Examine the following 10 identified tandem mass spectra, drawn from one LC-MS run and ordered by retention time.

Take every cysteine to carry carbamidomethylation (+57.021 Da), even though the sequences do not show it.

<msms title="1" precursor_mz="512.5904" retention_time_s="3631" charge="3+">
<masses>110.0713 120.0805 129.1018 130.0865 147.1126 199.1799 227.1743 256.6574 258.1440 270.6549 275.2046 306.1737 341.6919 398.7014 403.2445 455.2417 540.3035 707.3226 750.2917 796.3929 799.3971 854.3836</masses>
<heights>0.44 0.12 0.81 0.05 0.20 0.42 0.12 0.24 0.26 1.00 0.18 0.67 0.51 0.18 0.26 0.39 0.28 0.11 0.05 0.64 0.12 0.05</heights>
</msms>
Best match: RVFHAAFSTEDQK
Estimated probability: 0.99
Cleavages seen: 6 of 12
Ion assignments: 147.1126 [y1], 707.3226 [y6], 854.3836 [y7], 403.2445 [b3], 540.3035 [b4], 270.6549 [b4²⁺], 306.1737 [b5²⁺], 341.6919 [b6²⁺], 129.1018 [y1-H2O], 130.0865 [y1-NH3], 258.1440 [y2-NH3], 120.0805 [b2-NH3²⁺], 455.2417 [int(VFHA)], 110.0713 [immonium H]

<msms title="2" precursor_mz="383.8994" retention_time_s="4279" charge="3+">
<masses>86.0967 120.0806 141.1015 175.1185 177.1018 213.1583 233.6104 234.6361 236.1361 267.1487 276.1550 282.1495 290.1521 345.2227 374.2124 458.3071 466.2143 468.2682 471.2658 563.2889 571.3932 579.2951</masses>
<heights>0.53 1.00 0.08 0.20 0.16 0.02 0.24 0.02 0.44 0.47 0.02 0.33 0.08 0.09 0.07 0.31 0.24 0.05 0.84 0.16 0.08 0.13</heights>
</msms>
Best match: RGHDLILVAR
Estimated probability: 0.99
Cleavages seen: 5 of 9
Ion assignments: 175.1185 [y1], 345.2227 [y3], 458.3071 [y4], 571.3932 [y5], 466.2143 [b4], 233.6104 [b4²⁺], 579.2951 [b5], 290.1521 [b5²⁺], 86.0967 [immonium L/I]

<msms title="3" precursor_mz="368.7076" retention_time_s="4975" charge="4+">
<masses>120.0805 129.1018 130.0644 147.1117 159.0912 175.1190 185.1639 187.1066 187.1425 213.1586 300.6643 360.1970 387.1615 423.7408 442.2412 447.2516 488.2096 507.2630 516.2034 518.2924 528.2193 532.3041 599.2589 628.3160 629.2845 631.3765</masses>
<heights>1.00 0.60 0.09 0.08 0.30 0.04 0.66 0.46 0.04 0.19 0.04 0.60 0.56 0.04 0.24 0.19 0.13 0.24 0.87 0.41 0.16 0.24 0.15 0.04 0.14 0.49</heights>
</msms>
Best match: RDDEIIVIAGKDK
Estimated probability: 0.99
Cleavages seen: 7 of 12
Ion assignments: 147.1117 [y1], 447.2516 [y4], 518.2924 [y5], 631.3765 [y6], 387.1615 [b3], 516.2034 [b4], 629.2845 [b5], 129.1018 [y1-H2O], 187.1066 [y3-NH3²⁺], 488.2096 [a4], 185.1639 [int(IV-CO)], 213.1586 [int(IV)]

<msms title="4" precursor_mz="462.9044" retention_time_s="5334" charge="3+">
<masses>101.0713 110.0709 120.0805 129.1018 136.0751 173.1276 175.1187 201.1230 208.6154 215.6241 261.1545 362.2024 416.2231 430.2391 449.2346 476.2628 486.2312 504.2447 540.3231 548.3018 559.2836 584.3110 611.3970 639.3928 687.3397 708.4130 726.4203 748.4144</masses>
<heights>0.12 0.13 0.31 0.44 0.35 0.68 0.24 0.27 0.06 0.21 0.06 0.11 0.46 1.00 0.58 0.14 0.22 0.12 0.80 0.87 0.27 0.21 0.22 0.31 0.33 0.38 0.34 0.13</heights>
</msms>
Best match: YGPSVPVQEPTGR
Estimated probability: 0.90
Cleavages seen: 5 of 12
Ion assignments: 175.1187 [y1], 430.2391 [y4], 215.6241 [y4²⁺], 559.2836 [y5], 687.3397 [y6], 504.2447 [b5], 486.2312 [b5-H2O], 101.0713 [immonium Q], 136.0751 [immonium Y]
Probable co-eluting peptide: VRGGLGVSIVSTNK, 3+, precursor 462.94. Ions: 261.1545 [y2], 362.2024 [y3], 449.2346 [y4], 540.3231 [b6], 548.3018 [y5], 639.3928 [b7], 726.4203 [b8], 748.4144 [y7]

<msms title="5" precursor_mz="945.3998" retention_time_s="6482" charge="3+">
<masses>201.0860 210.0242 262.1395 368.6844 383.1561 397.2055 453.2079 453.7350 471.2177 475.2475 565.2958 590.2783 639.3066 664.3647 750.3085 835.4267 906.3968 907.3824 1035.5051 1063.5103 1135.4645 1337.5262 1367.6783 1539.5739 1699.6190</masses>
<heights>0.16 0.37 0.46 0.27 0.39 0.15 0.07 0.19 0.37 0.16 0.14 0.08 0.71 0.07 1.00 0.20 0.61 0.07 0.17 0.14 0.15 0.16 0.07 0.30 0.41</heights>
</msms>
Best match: QAEAAPAPVAEVCSDSDNDGVCDNVDK at M+1
Estimated probability: 0.90
Cleavages seen: 13 of 26
Ion assignments: 262.1395 [y2], 475.2475 [y4], 590.2783 [y5], 750.3085 [y6], 906.3968 [y8], 1135.4645 [y10], 1337.5262 [y12], 1539.5739 [y14], 1699.6190 [y15], 471.2177 [b5], 639.3066 [b7], 835.4267 [b9], 1035.5051 [b11], 383.1561 [b4-NH3], 453.2079 [b5-H2O], 201.0860 [int(AE)], 397.2055 [int(PVAE)], 565.2958 [int(PAPVAE)]

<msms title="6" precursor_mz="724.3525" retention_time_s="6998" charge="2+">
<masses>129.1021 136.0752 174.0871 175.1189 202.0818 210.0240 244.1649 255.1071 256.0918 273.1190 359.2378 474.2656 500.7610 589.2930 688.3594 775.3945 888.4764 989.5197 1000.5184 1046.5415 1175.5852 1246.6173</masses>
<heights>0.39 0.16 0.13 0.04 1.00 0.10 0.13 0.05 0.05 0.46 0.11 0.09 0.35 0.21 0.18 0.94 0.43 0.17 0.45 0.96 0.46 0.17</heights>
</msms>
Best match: NSAEGTLSVDDALR
Estimated probability: 0.99
Cleavages seen: 11 of 13
Ion assignments: 175.1189 [y1], 359.2378 [y3], 474.2656 [y4], 589.2930 [y5], 688.3594 [y6], 775.3945 [y7], 888.4764 [y8], 989.5197 [y9], 1046.5415 [y10], 1175.5852 [y11], 1246.6173 [y12], 202.0818 [b2], 273.1190 [b3], 255.1071 [b3-H2O], 256.0918 [b3-NH3], 174.0871 [a2]

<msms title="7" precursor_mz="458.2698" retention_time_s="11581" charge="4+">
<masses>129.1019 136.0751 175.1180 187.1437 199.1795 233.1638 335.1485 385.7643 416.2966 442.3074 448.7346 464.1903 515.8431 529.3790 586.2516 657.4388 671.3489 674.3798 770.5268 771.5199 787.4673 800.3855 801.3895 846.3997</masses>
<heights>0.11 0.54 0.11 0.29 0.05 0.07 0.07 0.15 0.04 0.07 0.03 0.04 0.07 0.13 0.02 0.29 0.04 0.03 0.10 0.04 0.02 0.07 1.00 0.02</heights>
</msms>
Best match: TIRQDGEFLIQLIKR
Estimated probability: 0.99
Cleavages seen: 8 of 14
Ion assignments: 175.1180 [y1], 416.2966 [y3], 529.3790 [y4], 657.4388 [y5], 770.5268 [y6], 385.7643 [y6²⁺], 442.3074 [y7²⁺], 515.8431 [y8²⁺], 671.3489 [b6], 800.3855 [b7], 187.1437 [a2]

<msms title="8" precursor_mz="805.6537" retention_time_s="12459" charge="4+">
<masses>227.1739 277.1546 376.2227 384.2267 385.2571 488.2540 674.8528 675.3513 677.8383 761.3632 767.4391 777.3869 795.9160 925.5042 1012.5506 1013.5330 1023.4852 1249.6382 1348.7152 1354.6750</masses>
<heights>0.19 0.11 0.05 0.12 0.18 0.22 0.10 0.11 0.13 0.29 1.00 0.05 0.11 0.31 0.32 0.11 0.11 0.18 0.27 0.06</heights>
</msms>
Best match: ILEAVGDSHVDLVISDMAPNMSGTPAVDIPR
Estimated probability: 0.90
Cleavages seen: 9 of 30
Ion assignments: 385.2571 [y3], 767.4391 [y7], 384.2267 [y7²⁺], 925.5042 [y9], 1012.5506 [y10], 1354.6750 [y13], 677.8383 [y13²⁺], 777.3869 [y30⁴⁺], 227.1739 [b2], 1249.6382 [b12], 1348.7152 [b13], 674.8528 [b13²⁺], 675.3513 [b13²⁺ 13C]

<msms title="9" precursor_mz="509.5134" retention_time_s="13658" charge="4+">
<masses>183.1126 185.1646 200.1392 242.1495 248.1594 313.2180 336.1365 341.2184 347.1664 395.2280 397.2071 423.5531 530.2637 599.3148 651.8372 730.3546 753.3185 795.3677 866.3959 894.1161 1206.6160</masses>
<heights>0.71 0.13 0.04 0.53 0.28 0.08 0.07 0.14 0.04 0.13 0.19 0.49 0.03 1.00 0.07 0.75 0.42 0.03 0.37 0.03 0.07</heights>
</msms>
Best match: AGLVIGTDHAAEAVMGFFTK
Estimated probability: 0.90
Cleavages seen: 7 of 19
Ion assignments: 248.1594 [y2], 395.2280 [y3], 599.3148 [y5], 730.3546 [y6], 242.1495 [b3], 341.2184 [b4], 1206.6160 [b13], 336.1365 [int(MGF)]

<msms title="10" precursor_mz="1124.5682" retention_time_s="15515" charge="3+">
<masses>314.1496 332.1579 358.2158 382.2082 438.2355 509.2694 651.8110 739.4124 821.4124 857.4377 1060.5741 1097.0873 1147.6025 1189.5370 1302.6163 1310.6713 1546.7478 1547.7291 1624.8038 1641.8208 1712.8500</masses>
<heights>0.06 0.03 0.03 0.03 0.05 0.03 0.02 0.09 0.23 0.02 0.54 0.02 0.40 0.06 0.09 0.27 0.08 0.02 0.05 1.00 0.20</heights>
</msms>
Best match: LIMPGNITFATDSANIAPSFYSPLNNLAGSFK
Estimated probability: 0.90
Cleavages seen: 10 of 31
Ion assignments: 438.2355 [y4], 509.2694 [y5], 1060.5741 [y10], 1147.6025 [y11], 1310.6713 [y12], 1641.8208 [y15], 821.4124 [y15²⁺], 1712.8500 [y16], 358.2158 [b3], 739.4124 [b7], 1546.7478 [b15], 1624.8038 [y15-NH3], 314.1496 [int(PSF-H2O)], 332.1579 [int(PSF)], 382.2082 [int(PGNI)]

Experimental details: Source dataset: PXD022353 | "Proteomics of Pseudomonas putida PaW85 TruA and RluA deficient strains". The biological material was derived from Pseudomonas putida KT2440. Conditions of this sample: strain: PaW85 (KT2440 isogenic); material: whole cells; genotype: rluA deletion; medium: M9 glucose + casamino acids; time: mid-log phase. Proteolysis: trypsin. Mass spectrometer: LTQ Orbitrap XL.